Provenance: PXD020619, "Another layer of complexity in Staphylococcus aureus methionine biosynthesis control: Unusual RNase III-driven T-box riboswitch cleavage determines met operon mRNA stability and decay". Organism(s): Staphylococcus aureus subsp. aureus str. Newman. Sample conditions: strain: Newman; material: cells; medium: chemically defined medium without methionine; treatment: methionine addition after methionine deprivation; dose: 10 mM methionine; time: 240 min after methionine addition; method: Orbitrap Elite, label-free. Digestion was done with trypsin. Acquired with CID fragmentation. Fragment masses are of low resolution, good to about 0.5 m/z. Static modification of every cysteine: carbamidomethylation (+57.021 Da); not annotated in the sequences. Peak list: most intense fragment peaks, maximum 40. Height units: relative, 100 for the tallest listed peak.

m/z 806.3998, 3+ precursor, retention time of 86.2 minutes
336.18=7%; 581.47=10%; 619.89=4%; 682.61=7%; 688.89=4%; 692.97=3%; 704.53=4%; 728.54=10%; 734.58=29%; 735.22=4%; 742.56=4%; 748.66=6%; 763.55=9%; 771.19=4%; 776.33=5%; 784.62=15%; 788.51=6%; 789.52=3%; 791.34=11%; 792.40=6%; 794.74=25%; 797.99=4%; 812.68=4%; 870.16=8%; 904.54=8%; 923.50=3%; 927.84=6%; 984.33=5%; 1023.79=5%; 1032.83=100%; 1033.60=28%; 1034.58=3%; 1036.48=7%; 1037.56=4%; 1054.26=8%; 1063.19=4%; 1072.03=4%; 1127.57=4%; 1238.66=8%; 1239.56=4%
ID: ESHPLDDFISDKELSNTTIQK
Certainty: high, 99%
Next best: none close
Formula: C104H165N27O39
Explained intensity: 68%
From protein: TelA-like protein SAV1406 (SAV1406, P60107)
Taxon: Staphylococcus aureus
Measured neutral mass: 2416.178 Da
Order taken from the database: L5-D6, F8-I9, S10-D11, N16-I19, Q20-K21
Peak identities:
| m/z | ion |
|---|---|
| 336.18 | b3-H2O+ |
| 581.47 | y10++ |
| 619.89 | b11-H2O++ |
| 682.61 | y12++ |
| 692.97 | b12++ |
| 704.53 | y6+ |
| 728.54 | y19-H2O+++ |
| 734.58 | y19+++ |
| 763.55 | y20+++ |
| 776.33 | b7-H2O+ |
| 791.34 | y7+ |
| 792.40 | y7+ isotope |
| 812.68 | y14++ |
| 870.16 | y15++ |
| 904.54 | y8+ |
| 923.50 | b8-H2O+ |
| 984.33 | y17++ |
| 1032.83 | y18++ |
| 1036.48 | b9-H2O+ |
| 1037.56 | b9-H2O+ isotope |
| 1054.26 | b9+ |
| 1072.03 | b19++ |
| 1238.66 | b11-H2O+ |
| 1239.56 | b11-H2O+ isotope |